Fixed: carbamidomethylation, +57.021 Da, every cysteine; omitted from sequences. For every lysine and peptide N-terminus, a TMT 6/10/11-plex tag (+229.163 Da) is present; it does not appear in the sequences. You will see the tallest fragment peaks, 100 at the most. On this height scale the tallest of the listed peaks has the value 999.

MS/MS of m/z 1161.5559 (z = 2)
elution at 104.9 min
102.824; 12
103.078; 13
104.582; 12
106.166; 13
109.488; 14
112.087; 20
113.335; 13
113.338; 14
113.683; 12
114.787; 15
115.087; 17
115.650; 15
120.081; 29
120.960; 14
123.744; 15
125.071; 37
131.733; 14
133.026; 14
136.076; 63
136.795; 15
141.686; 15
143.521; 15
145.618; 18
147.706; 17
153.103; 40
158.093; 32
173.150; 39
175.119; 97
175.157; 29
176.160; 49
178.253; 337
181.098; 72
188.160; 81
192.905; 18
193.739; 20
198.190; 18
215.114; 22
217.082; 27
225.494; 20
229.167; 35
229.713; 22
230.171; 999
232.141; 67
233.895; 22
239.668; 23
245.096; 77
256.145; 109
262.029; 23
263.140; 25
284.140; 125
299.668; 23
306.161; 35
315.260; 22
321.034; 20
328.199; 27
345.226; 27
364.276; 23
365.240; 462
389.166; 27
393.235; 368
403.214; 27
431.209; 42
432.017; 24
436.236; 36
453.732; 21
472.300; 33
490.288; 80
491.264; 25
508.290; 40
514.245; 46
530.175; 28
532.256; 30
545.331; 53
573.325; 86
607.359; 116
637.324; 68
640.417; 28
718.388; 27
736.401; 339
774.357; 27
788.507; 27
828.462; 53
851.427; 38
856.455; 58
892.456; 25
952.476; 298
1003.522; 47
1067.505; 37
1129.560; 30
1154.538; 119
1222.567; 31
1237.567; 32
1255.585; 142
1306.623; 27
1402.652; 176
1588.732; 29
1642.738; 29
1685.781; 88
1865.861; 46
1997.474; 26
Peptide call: YPM(+15.99)PWFTSDTDEVYIGR
Probability correct: 99%
Other possibilities: none
Modified residues: oxidation on M3
Calculated monoisotopic mass: 2321.0877 Da
Error: +4.1 ppm
Cleavages seen: 14 of 16
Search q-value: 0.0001
Protein match: Aspartate-semialdehyde dehydrogenase (asd, B8FQZ0)
Taxon: Desulfitobacterium hafniense
Order not fixed by the main ion series: F6-T7, S8-D9
Assignments: 112.09 Imm-R-NH3 | 120.08 Imm-F | 136.08 Imm-Y | 158.09 y1-NH3 | 175.12 y1 | 215.11 y2-NH3 | 217.08 int DT | 230.17 tag ion | 232.14 y2 | 245.10 int PM(+15.99) | 256.15 int PW-CO | 263.14 int VY | 284.14 int PW | 328.20 y3-NH3 | 345.23 y3 | 365.24 a1 | 393.24 b1 | 431.21 int PWF | 490.29 b2 | 491.26 y4-NH3 | 508.29 y4 | 532.26 int PWFT | 573.33 b3-CH4SO | 607.36 y5 | 637.32 b3 | 718.39 y6-H2O | 736.40 y6 | 851.43 y7 | 856.46 b5-CH4SO | 952.48 y8 | 1003.52 b6-CH4SO | 1129.56 p-CH4SO++ | 1154.54 y10 | 1402.65 y12 | 1588.73 y13 | 1685.78 y14

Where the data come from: Species sampled: Desulfitobacterium hafniense DCB-2. The sample: strain: DCB-2; material: cells; extract: OFF-Gel peptide fraction; fraction: 01. The sample was digested using trypsin. The measurements used Orbitrap Fusion Lumos as the mass spectrometer and HCD for fragmentation.